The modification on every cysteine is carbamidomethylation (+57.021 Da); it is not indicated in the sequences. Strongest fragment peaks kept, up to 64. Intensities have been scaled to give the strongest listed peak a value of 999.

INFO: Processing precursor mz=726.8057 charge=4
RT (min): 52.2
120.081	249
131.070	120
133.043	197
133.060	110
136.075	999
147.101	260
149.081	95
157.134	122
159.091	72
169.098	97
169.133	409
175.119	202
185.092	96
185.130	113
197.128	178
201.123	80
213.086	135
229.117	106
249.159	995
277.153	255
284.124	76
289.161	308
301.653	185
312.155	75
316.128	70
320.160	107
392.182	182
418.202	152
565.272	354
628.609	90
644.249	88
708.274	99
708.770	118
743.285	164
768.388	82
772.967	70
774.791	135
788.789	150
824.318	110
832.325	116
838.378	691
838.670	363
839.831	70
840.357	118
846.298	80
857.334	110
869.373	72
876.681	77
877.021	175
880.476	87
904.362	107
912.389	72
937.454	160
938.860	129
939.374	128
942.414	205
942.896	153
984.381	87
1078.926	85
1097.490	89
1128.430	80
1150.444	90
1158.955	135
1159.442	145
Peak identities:
y1	175.119
y2	289.161
y3	418.202
y4	565.272
y6	838.378
y7	937.454
y8	1097.490
y18 2+	1078.926
y19 2+	1158.955
b2	277.153
b3	392.182
y5-NH3	708.274
y19-NH3 2+	1150.444
a2	249.159
int(PV-CO)	169.133
int(DP-CO)	185.092
int(PV)	197.128
int(DP)	213.086
int(DPV)	312.155
imm(F)	120.081
imm(C(cam))	133.043
imm(Y)	136.075
Match: IYDPVCGTDGITYANECVLCFENR plus a calcium ion in place of two protons (+37.947 Da), site not determined
ID confidence: 40%
Precursor neutral mass: 2903.194 Da

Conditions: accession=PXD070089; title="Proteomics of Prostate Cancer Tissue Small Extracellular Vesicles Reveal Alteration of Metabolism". Sampled organism(s): Mus musculus. Recorded for this sample: material: prostate tissue small extracellular vesicles; extract: ultracentrifugation with iodixanol density cushion. Peptides were generated by digestion with trypsin. The fragmentation method was HCD, and the measurements were made on Q Exactive HF.